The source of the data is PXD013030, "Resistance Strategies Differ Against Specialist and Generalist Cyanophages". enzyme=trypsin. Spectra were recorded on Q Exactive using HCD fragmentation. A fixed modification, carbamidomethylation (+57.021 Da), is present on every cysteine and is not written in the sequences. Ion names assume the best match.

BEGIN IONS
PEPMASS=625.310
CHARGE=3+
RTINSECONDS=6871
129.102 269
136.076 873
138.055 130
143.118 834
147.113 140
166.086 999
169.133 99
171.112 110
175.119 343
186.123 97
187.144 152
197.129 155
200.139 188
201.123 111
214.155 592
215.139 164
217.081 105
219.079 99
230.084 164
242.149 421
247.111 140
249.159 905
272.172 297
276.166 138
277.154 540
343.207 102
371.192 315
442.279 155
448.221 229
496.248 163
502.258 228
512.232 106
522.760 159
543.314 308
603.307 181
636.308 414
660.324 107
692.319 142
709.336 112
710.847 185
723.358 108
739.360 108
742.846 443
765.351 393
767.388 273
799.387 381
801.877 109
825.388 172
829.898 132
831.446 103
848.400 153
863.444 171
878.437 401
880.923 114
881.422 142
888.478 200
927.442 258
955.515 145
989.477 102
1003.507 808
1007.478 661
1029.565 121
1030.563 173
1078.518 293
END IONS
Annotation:
129.102 → y1-H2O
136.076 → imm. Y
147.113 → y1
249.159 → a2
277.154 → b2
448.221 → y4
660.324 → y12-CH4SO++
692.319 → y12++
710.847 → y13-CH4SO++
723.358 → y6
742.846 → y13++
767.388 → y14-CH4SO++
799.387 → y14++
863.444 → y8-CH4SO
880.923 → y15++
881.422 → y15++ isotope
927.442 → y8
Likeliest peptide: IYITNQDVGFM[Oxidation]KPGM[Oxidation]K
Confidence in the match: confident, 99%
PTMs: oxidation on M11 and oxidation on M15
Formula: C83H132N20O25S2
Monoisotopic mass: 1872.9114 Da
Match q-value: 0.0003
Neutral mass: 1872.908 Da
Stretches of unproven order: N5-V8, G9-F10, M11-K12, P13-M15